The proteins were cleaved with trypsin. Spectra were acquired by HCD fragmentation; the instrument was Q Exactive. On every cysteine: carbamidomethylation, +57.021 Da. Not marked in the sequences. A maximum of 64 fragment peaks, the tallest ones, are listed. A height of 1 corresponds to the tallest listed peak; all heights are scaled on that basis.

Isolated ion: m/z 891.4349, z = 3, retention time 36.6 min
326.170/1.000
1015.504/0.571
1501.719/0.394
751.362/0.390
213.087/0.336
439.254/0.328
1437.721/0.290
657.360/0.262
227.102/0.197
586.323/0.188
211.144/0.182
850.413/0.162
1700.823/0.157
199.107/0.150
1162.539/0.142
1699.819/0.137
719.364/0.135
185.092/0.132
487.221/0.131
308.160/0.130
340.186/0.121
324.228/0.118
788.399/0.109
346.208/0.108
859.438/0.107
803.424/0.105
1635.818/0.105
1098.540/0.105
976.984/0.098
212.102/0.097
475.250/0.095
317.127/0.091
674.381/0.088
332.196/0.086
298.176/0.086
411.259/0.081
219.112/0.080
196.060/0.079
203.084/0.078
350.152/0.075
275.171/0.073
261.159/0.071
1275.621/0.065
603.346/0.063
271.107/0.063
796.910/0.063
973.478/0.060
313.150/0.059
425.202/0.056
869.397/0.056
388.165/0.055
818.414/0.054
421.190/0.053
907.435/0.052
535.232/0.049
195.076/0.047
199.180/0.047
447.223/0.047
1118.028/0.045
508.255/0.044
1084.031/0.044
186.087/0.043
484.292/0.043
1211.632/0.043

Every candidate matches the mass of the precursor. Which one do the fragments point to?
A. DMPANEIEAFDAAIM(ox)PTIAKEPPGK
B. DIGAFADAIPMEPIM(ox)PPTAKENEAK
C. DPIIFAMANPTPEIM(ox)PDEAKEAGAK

The answer is C.

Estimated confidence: near certain
Peak identities:
m/z 326.170: b3
m/z 1015.504: y10
m/z 1501.719: y14
m/z 751.362: y14(2+)
m/z 213.087: b2
m/z 439.254: b4
m/z 1437.721: y14-CH4SO
m/z 657.360: b6
m/z 227.102: int PE
m/z 586.323: b5
m/z 211.144: int PI
m/z 850.413: y16(2+)
m/z 1700.823: y16+i
m/z 199.107: int PT
m/z 1162.539: y11
m/z 1699.819: y16
m/z 719.364: y14-CH4SO(2+)
m/z 185.092: a2
m/z 487.221: int PEIM(ox)
m/z 308.160: b3-H2O
m/z 340.186: int PEI
m/z 324.228: int PII
m/z 788.399: b7
m/z 346.208: y4
m/z 859.438: b8
m/z 803.424: y8
m/z 1635.818: y16-CH4SO
m/z 1098.540: y11-CH4SO
m/z 212.102: int NP
m/z 475.250: y5
m/z 317.127: int MAN
m/z 674.381: y7
m/z 332.196: int IFA
m/z 298.176: a3
m/z 411.259: a4
m/z 219.112: int FA
m/z 203.084: int AM
m/z 350.152: int FAM
m/z 275.171: y3
m/z 261.159: int IF
m/z 1275.621: y12
m/z 603.346: y6
m/z 973.478: b9
m/z 313.150: int NPT
m/z 425.202: int PTPE
m/z 388.165: int AMAN
m/z 818.414: y16-CH4SO(2+)
m/z 421.190: int FAMA
m/z 907.435: y17(2+)
m/z 195.076: b2-H2O
m/z 508.255: y10(2+)
m/z 186.087: int AN
m/z 1211.632: y12-CH4SO